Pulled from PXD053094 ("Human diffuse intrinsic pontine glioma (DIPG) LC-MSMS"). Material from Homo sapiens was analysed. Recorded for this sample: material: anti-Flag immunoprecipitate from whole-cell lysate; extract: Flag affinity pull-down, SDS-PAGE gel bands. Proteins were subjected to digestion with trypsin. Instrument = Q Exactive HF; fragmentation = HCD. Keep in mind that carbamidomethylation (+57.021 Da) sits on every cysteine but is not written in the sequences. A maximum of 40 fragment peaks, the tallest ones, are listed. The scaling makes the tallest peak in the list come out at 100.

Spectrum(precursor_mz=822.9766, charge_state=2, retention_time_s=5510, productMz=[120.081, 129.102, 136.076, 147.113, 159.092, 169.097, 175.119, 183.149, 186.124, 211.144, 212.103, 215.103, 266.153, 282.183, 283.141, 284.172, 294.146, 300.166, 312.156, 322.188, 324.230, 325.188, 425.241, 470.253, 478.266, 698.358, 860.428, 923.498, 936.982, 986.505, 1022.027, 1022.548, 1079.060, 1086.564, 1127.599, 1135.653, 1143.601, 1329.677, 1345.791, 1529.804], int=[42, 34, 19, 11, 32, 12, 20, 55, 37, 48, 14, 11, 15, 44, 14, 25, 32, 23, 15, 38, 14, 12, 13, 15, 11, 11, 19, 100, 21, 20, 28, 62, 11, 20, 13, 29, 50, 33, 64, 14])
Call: GKNPLLVPLLYDFR
Match probability: 0.99
Alternative assignments: nothing close
Calculated mass: 1643.9399 Da
Protein match: Histone-lysine N-methyltransferase SETDB1 (SETDB1, Q15047)
Protein positions: 596-609
Observed mass: 1643.939 Da
Order not shown by the fragments: G1-K2, P4-L5, L6-V7, P8-D12
Interpreted peaks: F immonium = 120.081 | Y immonium = 136.076 | b2-NH3 = 169.097 | y1 = 175.119 | int PL-CO = 183.149 | b2 = 186.124 | int PL = 211.144 | int NP = 212.103 | b3-NH3 = 283.141 | b3 = 300.166 | y2 = 322.188 | int PLL = 324.230 | int NPL = 325.188 | y7 = 923.498 | y9 = 1135.653 | y11 = 1345.791